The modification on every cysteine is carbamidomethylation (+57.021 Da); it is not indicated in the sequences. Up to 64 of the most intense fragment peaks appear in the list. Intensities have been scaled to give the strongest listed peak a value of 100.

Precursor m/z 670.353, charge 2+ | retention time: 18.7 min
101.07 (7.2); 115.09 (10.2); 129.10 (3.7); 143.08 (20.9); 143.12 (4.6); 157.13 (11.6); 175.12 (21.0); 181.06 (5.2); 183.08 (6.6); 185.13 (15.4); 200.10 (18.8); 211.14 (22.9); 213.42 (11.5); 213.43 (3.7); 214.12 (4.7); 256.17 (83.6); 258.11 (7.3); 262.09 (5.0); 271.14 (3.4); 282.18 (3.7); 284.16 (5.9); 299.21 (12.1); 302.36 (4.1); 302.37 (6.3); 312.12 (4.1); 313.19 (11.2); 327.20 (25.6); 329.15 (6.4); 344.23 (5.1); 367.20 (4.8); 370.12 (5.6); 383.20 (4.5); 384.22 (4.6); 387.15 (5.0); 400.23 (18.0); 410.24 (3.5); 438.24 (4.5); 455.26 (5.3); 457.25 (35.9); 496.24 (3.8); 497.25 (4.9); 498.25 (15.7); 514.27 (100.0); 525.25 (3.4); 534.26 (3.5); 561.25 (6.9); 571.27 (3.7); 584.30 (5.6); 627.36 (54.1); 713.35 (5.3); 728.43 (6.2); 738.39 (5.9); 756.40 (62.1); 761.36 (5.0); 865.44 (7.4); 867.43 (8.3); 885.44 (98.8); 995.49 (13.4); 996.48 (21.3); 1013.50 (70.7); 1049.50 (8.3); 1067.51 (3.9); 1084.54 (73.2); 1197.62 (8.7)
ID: AALAQEELGGPQR
Confidence: near certain, 99%
Mods: none; Formula: C56H94N18O20; Explained intensity: 85%; Bond coverage: 10 of 12; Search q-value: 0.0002; Residues whose order the peaks leave open: P11-Q12
Marked peaks: {"101.07": "Q immonium", "115.09": "a2", "143.08": "b2", "157.13": "internal AL-28", "175.12": "y1", "185.13": "internal AL", "200.10": "internal AQ", "256.17": "b3", "258.11": "internal QE", "299.21": "a4", "313.19": "internal LAQ", "327.20": "b4", "329.15": "internal AQE", "383.20": "y3-17", "384.22": "internal ALAQ", "387.15": "internal QEE", "400.23": "y3", "438.24": "b5-17", "455.26": "b5", "457.25": "y4", "497.25": "y5-17", "498.25": "y9-18^2+", "514.27": "y5", "534.26": "y10-17^2+", "584.30": "b6", "627.36": "y6", "713.35": "b7", "738.39": "y7-18", "756.40": "y7", "865.44": "b9-18", "867.43": "y8-18", "885.44": "y8", "995.49": "y9-18", "996.48": "y9-17", "1013.50": "y9", "1067.51": "y10-17", "1084.54": "y10", "1197.62": "y11"}

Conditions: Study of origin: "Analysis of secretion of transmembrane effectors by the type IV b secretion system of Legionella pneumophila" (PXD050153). The biological material was derived from Legionella pneumophila. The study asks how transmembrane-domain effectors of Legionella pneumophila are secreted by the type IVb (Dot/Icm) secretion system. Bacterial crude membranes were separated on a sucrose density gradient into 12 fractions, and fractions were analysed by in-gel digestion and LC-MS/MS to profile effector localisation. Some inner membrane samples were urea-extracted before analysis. Cleavage enzyme: trypsin. These are HCD spectra acquired on Q Exactive.